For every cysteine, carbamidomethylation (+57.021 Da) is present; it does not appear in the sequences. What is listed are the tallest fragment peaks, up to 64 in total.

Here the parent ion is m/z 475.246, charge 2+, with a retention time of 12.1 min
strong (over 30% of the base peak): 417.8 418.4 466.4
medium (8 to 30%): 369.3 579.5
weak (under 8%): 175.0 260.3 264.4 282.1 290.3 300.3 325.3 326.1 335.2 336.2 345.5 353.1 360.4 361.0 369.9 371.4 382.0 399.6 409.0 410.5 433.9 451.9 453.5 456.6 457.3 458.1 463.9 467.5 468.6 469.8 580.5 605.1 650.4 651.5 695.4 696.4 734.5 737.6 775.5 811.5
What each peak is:
| m/z | ion |
|---|---|
| 417.8 | y8++ |
| 466.4 | p-H2O++ |
| 579.5 | y5+ |
| 369.3 | y7++ |
| 580.5 | y5+ iso1 |
| 371.4 | b4+ |
| 650.4 | y6+ |
| 737.6 | y7+ |
| 290.3 | y5++ |
| 345.5 | y3+ |
| 300.3 | b3+ |
| 651.5 | y6+ iso1 |
Proposed sequence: DPSAPHGLR
Chance of being right: 0.99
Alternative assignments: nothing close
Monoisotopic mass: 948.4777 Da; Share of listed intensity explained: 67%; Backbone bonds with an ion: 5 of 8; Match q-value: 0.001; Stretches of unproven order: P5-H6, G7-R9

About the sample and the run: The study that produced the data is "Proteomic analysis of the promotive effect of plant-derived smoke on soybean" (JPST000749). Conditions of this sample: organism: Glycine max (soybean). The protease used was trypsin. Mass spectrometer: LTQ Orbitrap. Fragment tolerance: 0.5 m/z.